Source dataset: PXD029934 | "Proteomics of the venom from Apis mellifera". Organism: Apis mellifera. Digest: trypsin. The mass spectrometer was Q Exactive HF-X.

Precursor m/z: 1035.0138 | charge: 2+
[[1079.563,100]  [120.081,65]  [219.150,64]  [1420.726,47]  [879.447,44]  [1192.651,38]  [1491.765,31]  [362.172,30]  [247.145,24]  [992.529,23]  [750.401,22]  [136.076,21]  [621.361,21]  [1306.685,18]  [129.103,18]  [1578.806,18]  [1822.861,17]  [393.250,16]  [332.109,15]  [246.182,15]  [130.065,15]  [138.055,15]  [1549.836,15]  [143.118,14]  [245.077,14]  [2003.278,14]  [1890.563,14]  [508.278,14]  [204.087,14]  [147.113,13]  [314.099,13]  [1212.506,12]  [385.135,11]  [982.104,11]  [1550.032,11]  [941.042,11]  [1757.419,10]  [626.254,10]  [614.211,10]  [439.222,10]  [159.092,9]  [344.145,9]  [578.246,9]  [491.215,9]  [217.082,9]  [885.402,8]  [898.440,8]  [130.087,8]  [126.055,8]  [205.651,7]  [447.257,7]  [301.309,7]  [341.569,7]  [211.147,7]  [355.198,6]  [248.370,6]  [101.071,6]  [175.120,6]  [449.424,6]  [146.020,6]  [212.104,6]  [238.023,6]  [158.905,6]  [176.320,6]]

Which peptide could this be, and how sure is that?
FVDESANNLSIEELDFVK - secure

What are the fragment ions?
[(1079.563, "y9"), (120.081, "imm. F"), (219.150, "a2"), (1420.726, "y12"), (879.447, "y7"), (1192.651, "y10"), (1491.765, "y13"), (362.172, "b3"), (247.145, "b2"), (992.529, "y8"), (750.401, "y6"), (621.361, "y5"), (1306.685, "y11"), (129.103, "y1-H2O"), (1578.806, "y14"), (1822.861, "y16"), (393.250, "y3"), (332.109, "int. DES"), (246.182, "y2"), (245.077, "int. DE"), (508.278, "y4"), (147.113, "y1"), (314.099, "int. DES-H2O"), (344.145, "int. VDE"), (578.246, "b5"), (491.215, "b4"), (217.082, "int. ES"), (130.087, "y1-NH3")]